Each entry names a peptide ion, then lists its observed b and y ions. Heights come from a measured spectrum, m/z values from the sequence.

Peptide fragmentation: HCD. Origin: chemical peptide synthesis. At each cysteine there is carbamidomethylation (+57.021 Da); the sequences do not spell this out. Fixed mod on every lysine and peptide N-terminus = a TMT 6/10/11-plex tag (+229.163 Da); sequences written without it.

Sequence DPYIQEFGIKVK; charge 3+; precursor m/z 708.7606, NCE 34
345.197 100 "b1"
376.276 39 "y1"
416.805 6 "y3++"
442.250 4 "b2"
473.347 8 "y4++"
475.344 15 "y2"
501.857 17 "y5++"
575.392 25 "y6++"
605.313 17 "b3"
639.913 8 "y7++"
703.942 17 "y8++"
718.397 17 "b4"
760.484 13 "y9++"
825.469 10 "b10++"
832.602 12 "y3"
842.016 3 "y10++"
846.456 8 "b5"
875.003 7 "b11++"
890.542 59 "y11++"
975.498 12 "b6"
1002.708 8 "y5"
1122.567 2 "b7"
1149.776 5 "y6"
1179.588 4 "b8"
1278.819 2 "y7"
1292.672 2 "b9"
1406.877 3 "y8"

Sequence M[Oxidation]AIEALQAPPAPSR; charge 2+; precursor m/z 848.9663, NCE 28
359.204 17 "y3"
377.206 33 "b1"
448.243 17 "b2"
561.327 17 "b3"
624.346 100 "y6"
690.369 17 "b4"
695.383 33 "y7"
823.442 17 "y8"
936.526 17 "y9"
1007.563 33 "y10"
1073.586 33 "b8"
1136.606 33 "y11"
1320.727 17 "y13"

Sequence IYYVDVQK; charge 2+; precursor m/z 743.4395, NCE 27
343.254 100 "b1"
376.276 36 "y1"
504.334 26 "y2"
506.318 38 "b2"
603.403 81 "y3"
669.381 29 "b3"
718.430 38 "y4"
768.449 23 "b4"
817.498 22 "y5"
883.476 52 "b5"
980.561 20 "y6"
982.545 11 "b6"
1110.603 8 "b7"
1143.625 39 "y7"

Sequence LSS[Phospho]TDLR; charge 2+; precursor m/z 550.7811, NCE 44
175.119 36 "y1"
288.203 100 "y2"
343.254 16 "b1"
403.230 1 "y3"
430.286 5 "b2"

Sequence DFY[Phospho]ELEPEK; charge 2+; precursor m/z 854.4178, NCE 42
345.197 86 "b1"
376.276 56 "y1"
492.266 33 "b2"
505.318 11 "y2"
602.371 100 "y3"
731.414 11 "y4"
735.295 22 "b3"
844.498 6 "y5"
864.338 40 "b4"
973.540 4 "y6"
977.422 19 "b5"
1106.464 18 "b6"
1203.517 1 "b7"
1363.638 2 "y8"

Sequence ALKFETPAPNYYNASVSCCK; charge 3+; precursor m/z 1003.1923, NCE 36
301.207 13 "b1"
348.672 2 "y3++"
376.276 27 "y1"
386.278 10 "b3++"
392.188 2 "y4++"
414.291 7 "b2"
459.812 7 "b4++"
524.334 46 "b5++"
536.306 25 "y2"
574.858 57 "b6++"
623.384 11 "b7++"
658.903 86 "b8++"
696.337 30 "y3"
707.429 4 "b9++"
764.450 64 "b10++"
771.549 19 "b3"
783.369 100 "y4"
845.982 33 "b11++"
882.438 36 "y5"
918.618 10 "b4"
927.514 12 "b12++"
969.469 62 "y6"
984.535 19 "b13++"
1020.054 7 "b14++"
1040.507 41 "y7"
1047.660 33 "b5"
1063.570 4 "b15++"
1148.708 38 "b6"
1154.550 51 "y8"
1245.761 2 "b7"
1316.798 40 "b8"
1317.613 17 "y9"
1480.676 8 "y10"
1527.894 5 "b10"
1594.719 3 "y11"
1691.772 9 "y12"
1859.862 3 "y14"

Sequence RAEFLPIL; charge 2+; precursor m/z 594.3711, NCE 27
132.102 3 "y1"
245.186 3 "y2"
342.239 32 "y3"
367.213 4 "b4++"
423.755 24 "b5++"
455.323 3 "y4"
472.282 64 "b6++"
528.824 100 "b7++"
586.351 5 "b3"
733.419 5 "b4"
846.503 38 "b5"
1056.640 5 "b7"

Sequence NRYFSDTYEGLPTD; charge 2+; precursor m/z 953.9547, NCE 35
235.092 34 "y2"
332.145 88 "y3"
344.213 2 "b1"
445.229 3 "y4"
500.314 5 "b2"
557.280 13 "b7++"
638.812 16 "b8++"
663.378 1 "b3"
703.333 39 "b9++"
731.844 100 "b10++"
788.386 17 "b11++"
810.446 1 "b4"
836.912 1 "b12++"
887.436 1 "b13++"
897.478 2 "b5"
1012.505 28 "b6"
1113.553 5 "b7"
1276.616 3 "b8"
1405.659 9 "b9"
1462.680 20 "b10"
1575.764 8 "b11"

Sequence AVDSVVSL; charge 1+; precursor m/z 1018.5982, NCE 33
219.134 1 "y2"
301.207 38 "b1"
318.202 1 "y3"
400.276 31 "b2"
515.303 99 "b3"
602.335 86 "b4"
701.403 100 "b5"
800.472 66 "b6"
887.504 22 "b7"

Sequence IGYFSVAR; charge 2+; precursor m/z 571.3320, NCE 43
175.119 100 "y1"
246.156 13 "y2"
343.254 22 "b1"
345.224 5 "y3"
400.276 26 "b2"
432.257 7 "y4"
563.339 42 "b3"
579.325 5 "y5"
710.407 23 "b4"
742.388 2 "y6"
797.440 26 "b5"
799.410 17 "y7"
896.508 3 "b6"

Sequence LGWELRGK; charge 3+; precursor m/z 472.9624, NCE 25
343.254 1 "b1"
351.745 100 "y4++"
376.276 1 "y1"
400.276 2 "b2"
433.297 10 "y2"
492.795 4 "b6++"
537.817 5 "y7++"
586.355 6 "b3"
715.398 38 "b4"
828.482 1 "b5"

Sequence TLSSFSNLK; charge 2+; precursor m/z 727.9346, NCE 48
331.218 100 "b1"
376.276 53 "y1"
444.302 35 "b2"
489.360 16 "y2"
531.334 30 "b3"
603.403 8 "y3"
618.366 21 "b4"
690.435 9 "y4"
765.434 10 "b5"
837.503 4 "y5"
852.466 9 "b6"
924.535 2 "y6"
966.509 8 "b7"
1011.567 3 "y7"
1124.651 1 "y8"